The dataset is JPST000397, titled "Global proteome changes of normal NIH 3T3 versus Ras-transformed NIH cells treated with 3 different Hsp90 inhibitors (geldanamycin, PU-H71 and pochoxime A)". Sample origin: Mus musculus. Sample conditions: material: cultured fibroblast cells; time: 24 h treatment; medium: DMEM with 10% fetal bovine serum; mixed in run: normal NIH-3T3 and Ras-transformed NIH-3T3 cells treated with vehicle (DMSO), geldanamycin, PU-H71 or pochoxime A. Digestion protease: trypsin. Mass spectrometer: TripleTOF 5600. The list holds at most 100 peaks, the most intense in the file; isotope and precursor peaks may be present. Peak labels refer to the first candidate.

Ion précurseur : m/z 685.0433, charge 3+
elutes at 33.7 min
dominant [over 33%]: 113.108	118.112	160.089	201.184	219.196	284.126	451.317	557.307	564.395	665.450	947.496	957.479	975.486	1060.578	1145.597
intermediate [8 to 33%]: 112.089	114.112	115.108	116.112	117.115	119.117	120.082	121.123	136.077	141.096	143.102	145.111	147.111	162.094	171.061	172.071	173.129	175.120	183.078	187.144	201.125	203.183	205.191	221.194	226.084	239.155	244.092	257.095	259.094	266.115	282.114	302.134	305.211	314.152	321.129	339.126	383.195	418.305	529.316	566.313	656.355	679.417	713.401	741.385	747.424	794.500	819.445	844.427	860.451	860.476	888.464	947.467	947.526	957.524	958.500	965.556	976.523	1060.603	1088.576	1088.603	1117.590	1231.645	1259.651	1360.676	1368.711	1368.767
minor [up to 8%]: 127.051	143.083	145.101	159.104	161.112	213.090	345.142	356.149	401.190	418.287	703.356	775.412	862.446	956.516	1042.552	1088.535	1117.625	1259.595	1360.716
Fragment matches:
451.317 y1 +K[iTRAQ8plex]
564.395 y2 +L
665.450 y3 +T
794.500 y4 +E
965.556 y6 +GN
302.134 b3 +[Acetyl]-AST
557.307 b5 +VR
741.385 b7 +PS
888.464 b8 +F
975.486 b9 +S
1088.576 b10 +L
1145.597 b11 +G
1259.651 b12 +N
183.078 b2-H2O
284.126 b3-H2O
383.195 b4-H2O
957.479 b9-H2O
947.496 a9
1060.578 a10
1231.645 a12
345.142 int. NET
112.089 imm(R-NH3)
305.211 intact tag
113.108 reporter
114.112 reporter
115.108 reporter
116.112 reporter
117.115 reporter
118.112 reporter
119.117 reporter
121.123 reporter
Best candidate: [Acetyl]-ASTVRPSFSLGNETLK[iTRAQ8plex]
Confidence in the match: 99%
Calculated monoisotopic mass: 2052.1158 Da; Precursor error: -3.8 ppm; Intensity explained: 52%; Bonds covered: 11 of 15; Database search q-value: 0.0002